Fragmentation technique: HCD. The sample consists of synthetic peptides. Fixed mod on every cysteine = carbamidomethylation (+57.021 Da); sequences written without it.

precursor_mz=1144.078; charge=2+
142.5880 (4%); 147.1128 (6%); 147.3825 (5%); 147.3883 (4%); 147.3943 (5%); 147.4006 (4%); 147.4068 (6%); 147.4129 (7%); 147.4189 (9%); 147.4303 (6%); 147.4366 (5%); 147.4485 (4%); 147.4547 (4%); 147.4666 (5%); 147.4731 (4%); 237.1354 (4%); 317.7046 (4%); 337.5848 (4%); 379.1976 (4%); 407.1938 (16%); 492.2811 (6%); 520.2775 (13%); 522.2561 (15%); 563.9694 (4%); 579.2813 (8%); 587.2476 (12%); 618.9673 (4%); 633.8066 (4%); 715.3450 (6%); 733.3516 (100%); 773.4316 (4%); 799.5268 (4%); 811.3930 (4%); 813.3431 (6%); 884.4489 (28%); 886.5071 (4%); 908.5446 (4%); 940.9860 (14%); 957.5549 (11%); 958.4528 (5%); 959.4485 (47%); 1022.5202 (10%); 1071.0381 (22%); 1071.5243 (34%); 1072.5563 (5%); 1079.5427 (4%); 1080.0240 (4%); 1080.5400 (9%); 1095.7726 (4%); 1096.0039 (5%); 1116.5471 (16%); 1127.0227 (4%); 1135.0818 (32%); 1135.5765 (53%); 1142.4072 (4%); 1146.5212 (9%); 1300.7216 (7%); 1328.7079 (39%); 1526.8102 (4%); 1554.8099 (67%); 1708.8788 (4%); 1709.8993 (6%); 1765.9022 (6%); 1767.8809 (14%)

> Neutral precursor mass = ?
Mass (neutral) 2286.141 Da, computed as (m/z − 1.00728) × 2.

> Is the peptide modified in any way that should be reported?
Nope.

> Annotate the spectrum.
y1 +K = 147.1128, y4 +PYD = 522.2561, y5 +G = 579.2813, y7 +PG = 733.3516, y9 +PE = 959.4485, y16 = 1767.8809, y16++ = 884.4489, y17++ +I = 940.9860, y18++ +Y = 1022.5202, b4 = 407.1938, b5 +I = 520.2775, b7 +PR = 773.4316, b8 +L = 886.5071, b9 +A = 957.5549, b12 +GQW = 1328.7079, b14 +PE = 1554.8099, b16 +PG = 1708.8788, b17 +G = 1765.9022, b20++ +PYD = 1071.0381, y7-H2O = 715.3450, a4 = 379.1976, a5 = 492.2811, a12 = 1300.7216, a14 = 1526.8102, precursor-H2O++ = 1135.0818, precursor-NH3++ = 1135.5765, internal-PGGPYD = 587.2476

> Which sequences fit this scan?
SGVYIPRLAGQWPEPGGPYDK (99%)

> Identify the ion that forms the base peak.
m/z 733.3516, ion y7, the last 7 residues (PGGPYDK), charge 1+.